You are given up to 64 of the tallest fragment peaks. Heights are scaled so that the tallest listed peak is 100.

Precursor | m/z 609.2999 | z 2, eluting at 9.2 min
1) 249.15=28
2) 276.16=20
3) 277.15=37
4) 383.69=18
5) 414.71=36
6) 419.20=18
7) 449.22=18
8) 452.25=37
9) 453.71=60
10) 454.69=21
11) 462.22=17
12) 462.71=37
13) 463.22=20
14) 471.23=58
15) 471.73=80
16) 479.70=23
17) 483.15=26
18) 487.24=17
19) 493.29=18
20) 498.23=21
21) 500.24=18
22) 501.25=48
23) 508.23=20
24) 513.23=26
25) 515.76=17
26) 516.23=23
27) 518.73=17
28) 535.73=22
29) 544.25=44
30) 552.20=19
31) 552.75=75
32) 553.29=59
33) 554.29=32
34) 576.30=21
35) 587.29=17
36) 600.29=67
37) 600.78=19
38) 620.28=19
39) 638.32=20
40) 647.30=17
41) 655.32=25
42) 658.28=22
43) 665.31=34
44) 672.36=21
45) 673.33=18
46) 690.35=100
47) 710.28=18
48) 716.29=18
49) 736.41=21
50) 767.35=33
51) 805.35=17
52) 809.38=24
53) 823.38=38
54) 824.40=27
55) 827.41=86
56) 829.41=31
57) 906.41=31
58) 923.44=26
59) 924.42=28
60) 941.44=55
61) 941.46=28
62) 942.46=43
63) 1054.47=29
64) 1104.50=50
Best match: LYNHHTGTFK
Probability correct: 0.99
Modifications: none; Chemical formula: C56H80N16O15; Calculated mass: 1216.5989 Da; Matched intensity: 53%; Cleavages seen: 8 of 9; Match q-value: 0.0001; Stretches of unproven order: F9-K10
Assignments:
1) 249.15=28 [a2]
2) 276.16=20 [unassigned]
3) 277.15=37 [y5++]
4) 383.69=18 [b6++]
5) 414.71=36 [unassigned]
6) 419.20=18 [unassigned]
7) 449.22=18 [unassigned]
8) 452.25=37 [y4]
9) 453.71=60 [b8-H2O++]
10) 454.69=21 [unassigned]
11) 462.22=17 [y8-H2O++]
12) 462.71=37 [b8++]
13) 463.22=20 [unassigned]
14) 471.23=58 [y8++]
15) 471.73=80 [unassigned]
16) 479.70=23 [unassigned]
17) 483.15=26 [unassigned]
18) 487.24=17 [unassigned]
19) 493.29=18 [unassigned]
20) 498.23=21 [unassigned]
21) 500.24=18 [unassigned]
22) 501.25=48 [unassigned]
23) 508.23=20 [unassigned]
24) 513.23=26 [unassigned]
25) 515.76=17 [unassigned]
26) 516.23=23 [unassigned]
27) 518.73=17 [unassigned]
28) 535.73=22 [unassigned]
29) 544.25=44 [y9-NH3++]
30) 552.20=19 [unassigned]
31) 552.75=75 [y9++]
32) 553.29=59 [y5]
33) 554.29=32 [unassigned]
34) 576.30=21 [unassigned]
35) 587.29=17 [unassigned]
36) 600.29=67 [prec-H2O++]
37) 600.78=19 [prec-NH3++]
38) 620.28=19 [unassigned]
39) 638.32=20 [unassigned]
40) 647.30=17 [b5-H2O]
41) 655.32=25 [unassigned]
42) 658.28=22 [unassigned]
43) 665.31=34 [b5]
44) 672.36=21 [unassigned]
45) 673.33=18 [y6-NH3]
46) 690.35=100 [y6]
47) 710.28=18 [unassigned]
48) 716.29=18 [unassigned]
49) 736.41=21 [unassigned]
50) 767.35=33 [unassigned]
51) 805.35=17 [b7-H2O]
52) 809.38=24 [y7-H2O]
53) 823.38=38 [b7]
54) 824.40=27 [unassigned]
55) 827.41=86 [y7]
56) 829.41=31 [unassigned]
57) 906.41=31 [b8-H2O]
58) 923.44=26 [y8-H2O]
59) 924.42=28 [b8]
60) 941.44=55 [unassigned]
61) 941.46=28 [y8]
62) 942.46=43 [unassigned]
63) 1054.47=29 [b9-NH3]
64) 1104.50=50 [y9]

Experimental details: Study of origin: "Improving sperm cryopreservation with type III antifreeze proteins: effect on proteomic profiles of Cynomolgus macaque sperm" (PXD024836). Conditions of this sample: organism: Macaca fascicularis; material: sperm. Digestion was done with trypsin. MS/MS acquired on timsTOF Pro.